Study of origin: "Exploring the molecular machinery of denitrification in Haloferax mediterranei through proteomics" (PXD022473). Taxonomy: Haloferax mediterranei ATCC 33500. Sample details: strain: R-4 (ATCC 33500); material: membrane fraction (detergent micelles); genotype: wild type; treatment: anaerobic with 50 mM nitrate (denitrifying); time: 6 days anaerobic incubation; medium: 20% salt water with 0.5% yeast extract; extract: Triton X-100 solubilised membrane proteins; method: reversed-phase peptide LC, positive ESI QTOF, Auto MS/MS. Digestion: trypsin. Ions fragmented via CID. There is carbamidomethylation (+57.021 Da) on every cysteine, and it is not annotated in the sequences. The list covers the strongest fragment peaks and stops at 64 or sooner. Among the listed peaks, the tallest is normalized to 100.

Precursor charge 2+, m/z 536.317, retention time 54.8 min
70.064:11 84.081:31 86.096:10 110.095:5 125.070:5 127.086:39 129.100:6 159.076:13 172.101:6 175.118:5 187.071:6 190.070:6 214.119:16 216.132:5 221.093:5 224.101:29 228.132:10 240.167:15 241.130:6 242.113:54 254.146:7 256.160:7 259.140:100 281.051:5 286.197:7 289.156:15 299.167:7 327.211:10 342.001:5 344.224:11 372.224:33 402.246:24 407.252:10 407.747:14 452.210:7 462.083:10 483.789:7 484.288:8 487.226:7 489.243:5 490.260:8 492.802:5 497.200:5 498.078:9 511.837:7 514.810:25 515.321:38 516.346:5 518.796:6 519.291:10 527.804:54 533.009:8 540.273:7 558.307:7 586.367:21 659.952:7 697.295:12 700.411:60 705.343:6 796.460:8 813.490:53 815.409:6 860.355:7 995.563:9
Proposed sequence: SK(+43.01)INALLNR
Probability: 0.90
PTMs: carbamylation on K2; Formula: C45H82N16O14; Calculated monoisotopic mass: 1070.6196 Da; Backbone bonds with an ion: 6 of 8; Protein match: Phage-shock protein (pspA, I3R7X6)
Ions assigned: immonium L/I at 86.096, y1+ at 175.118, b2-H2O+ at 241.130, b2-NH3+ at 242.113, b2+ at 259.140, b3+ at 372.224, y3+ at 402.246, y7++ at 407.252, y8-NH3++ at 484.288, y8++ at 492.802, p-NH3++ at 527.804, b5-NH3+ at 540.273, y5+ at 586.367, y6+ at 700.411, y7-NH3+ at 796.460, y7+ at 813.490